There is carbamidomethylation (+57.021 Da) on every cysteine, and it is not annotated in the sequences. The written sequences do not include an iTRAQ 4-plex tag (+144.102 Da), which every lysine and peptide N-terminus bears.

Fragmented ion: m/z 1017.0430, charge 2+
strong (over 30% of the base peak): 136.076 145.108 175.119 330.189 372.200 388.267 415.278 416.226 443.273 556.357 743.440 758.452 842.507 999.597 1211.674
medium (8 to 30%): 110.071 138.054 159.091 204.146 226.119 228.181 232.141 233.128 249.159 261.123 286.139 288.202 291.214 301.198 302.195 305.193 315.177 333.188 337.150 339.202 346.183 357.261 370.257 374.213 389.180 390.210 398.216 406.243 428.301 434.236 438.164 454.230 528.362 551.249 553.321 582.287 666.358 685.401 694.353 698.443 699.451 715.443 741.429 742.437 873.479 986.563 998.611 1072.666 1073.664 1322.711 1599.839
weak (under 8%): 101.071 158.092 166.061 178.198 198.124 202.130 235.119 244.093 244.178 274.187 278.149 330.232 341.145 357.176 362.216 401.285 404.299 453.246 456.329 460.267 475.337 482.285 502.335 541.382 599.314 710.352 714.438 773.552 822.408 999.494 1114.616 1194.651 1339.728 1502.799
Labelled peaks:
175.12 y(1) +R
288.20 y(2) +I
401.29 y(3) +L
502.34 y(4) +T
758.45 y(6) +QQ
873.48 y(7) +D
986.56 y(8) +L
1114.62 y(9) +Q
1211.67 y(10) +P
1339.73 y(11) +Q
1502.80 y(12) +Y
1599.84 y(13) +P
232.14 b(1) +S
333.19 b(2) +T
434.24 b(3) +T
694.35 b(5) +PY
822.41 b(6) +Q
158.09 y(1)-NH3
741.43 y(6)-NH3
1194.65 y(10)-NH3
1322.71 y(11)-NH3
315.18 b(2)-H2O
416.23 b(3)-H2O
204.15 a(1)
305.19 a(2)
406.24 a(3)
666.36 a(5)
339.20 int. PQL
357.18 int. QLD
389.18 int. PYQ
454.23 int. PQLD
582.29 int. PQLDQ
101.07 immonium Q
136.08 immonium Y
145.11 cleaved tag
Proposed peptides: {"STTPYQPQLDQQTLIR": 0.99}
Monoisotopic mass: 2032.0711 Da
Precursor error: +0.2 ppm
Matched intensity: 39%
Cleavages seen: 14 of 15
Measured neutral mass: 2032.071 Da
Residues whose order the peaks leave open: none

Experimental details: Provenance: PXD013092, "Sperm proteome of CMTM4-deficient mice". Taxon: Mus musculus. Sample conditions: material: sperm; itraq mix: Cmtm4 knockout and wild type. The sample was digested using trypsin. Tandem mass spectra were obtained on Q Exactive.